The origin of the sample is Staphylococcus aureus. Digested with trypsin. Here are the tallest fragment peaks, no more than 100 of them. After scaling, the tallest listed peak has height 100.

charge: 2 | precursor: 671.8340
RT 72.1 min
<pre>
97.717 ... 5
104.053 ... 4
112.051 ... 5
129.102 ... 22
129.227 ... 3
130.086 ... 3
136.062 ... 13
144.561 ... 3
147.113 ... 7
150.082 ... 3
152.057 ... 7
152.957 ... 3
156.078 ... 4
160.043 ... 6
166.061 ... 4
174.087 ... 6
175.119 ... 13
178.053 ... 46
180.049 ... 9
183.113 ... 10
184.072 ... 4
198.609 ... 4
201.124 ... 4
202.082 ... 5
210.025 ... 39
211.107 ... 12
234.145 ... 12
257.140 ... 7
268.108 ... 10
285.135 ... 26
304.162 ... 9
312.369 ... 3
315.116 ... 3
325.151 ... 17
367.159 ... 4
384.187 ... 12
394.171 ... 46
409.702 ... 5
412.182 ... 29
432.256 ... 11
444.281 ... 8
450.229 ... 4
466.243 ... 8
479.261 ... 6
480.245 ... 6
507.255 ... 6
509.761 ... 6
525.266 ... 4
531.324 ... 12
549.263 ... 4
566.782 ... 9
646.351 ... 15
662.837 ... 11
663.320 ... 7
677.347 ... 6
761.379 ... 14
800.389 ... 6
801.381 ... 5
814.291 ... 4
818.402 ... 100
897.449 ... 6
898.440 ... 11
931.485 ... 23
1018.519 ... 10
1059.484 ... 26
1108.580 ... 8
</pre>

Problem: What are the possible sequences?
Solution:
1. (pyro)-QVNSLGDDVKER	very high, 99%

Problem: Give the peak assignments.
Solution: {"int. NS-CO": 174.09, "y1": 175.12, "a2": 183.11, "int. NS-H2O": 184.07, "int. SL": 201.12, "int. NS": 202.08, "b2": 211.11, "y2": 304.16, "b3": 325.15, "a4": 384.19, "b4-H2O": 394.17, "y7^2": 409.70, "b4": 412.18, "y3": 432.26, "y8^2": 466.24, "b5-H2O": 507.26, "y9^2": 509.76, "b5": 525.27, "y4": 531.32, "y10^2": 566.78, "y5": 646.35, "precursor-NH3^2": 663.32, "y6": 761.38, "y7-H2O": 800.39, "y7": 818.40, "y8": 931.49, "y9": 1018.52}

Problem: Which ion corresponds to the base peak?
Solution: m/z 818.402 is identified as y7, representing the last 7 residues (GDDVKER), charge 1+.